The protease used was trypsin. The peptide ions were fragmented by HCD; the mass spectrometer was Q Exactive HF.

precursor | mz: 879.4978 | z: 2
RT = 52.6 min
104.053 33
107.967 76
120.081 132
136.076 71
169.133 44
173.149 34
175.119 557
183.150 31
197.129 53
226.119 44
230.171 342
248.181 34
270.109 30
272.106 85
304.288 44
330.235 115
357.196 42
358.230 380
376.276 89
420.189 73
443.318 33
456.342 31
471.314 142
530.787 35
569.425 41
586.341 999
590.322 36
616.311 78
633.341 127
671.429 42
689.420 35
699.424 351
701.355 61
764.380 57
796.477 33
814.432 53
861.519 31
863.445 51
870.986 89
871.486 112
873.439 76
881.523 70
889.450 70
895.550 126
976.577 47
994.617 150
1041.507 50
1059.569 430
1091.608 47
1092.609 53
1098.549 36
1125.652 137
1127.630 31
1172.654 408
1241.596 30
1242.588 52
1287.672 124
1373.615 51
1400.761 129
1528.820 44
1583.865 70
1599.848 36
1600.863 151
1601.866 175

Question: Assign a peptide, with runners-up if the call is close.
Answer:
1. [+229.1629]-QLDLPVVMPVFDR: very strong

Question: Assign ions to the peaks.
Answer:
imm(M)	104.05
imm(F)	120.08
internal-PV-CO	169.13
y1	175.12
internal-PV	197.13
whole tag	230.17
a1	330.24
b1	358.23
y3-NH3	420.19
a2	443.32
b2	471.31
b3	586.34
y5-NH3	616.31
y5	633.34
a4	671.43
b4	699.42
y6	764.38
b5	796.48
y7	863.45
precursor-NH3++	870.99
precursor-NH3++ isotope	871.49
b6	895.55
b7	994.62
y9	1059.57
b8	1125.65
y10	1172.65
y11	1287.67
y12	1400.76
b12	1583.87

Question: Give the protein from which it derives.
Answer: Phosphodiesterase (Pde8a, Q76KC6), residues 751 to 763.

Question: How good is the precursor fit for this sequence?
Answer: Computed m/z 879.4947, giving +3.5 ppm error.

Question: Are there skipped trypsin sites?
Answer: None present.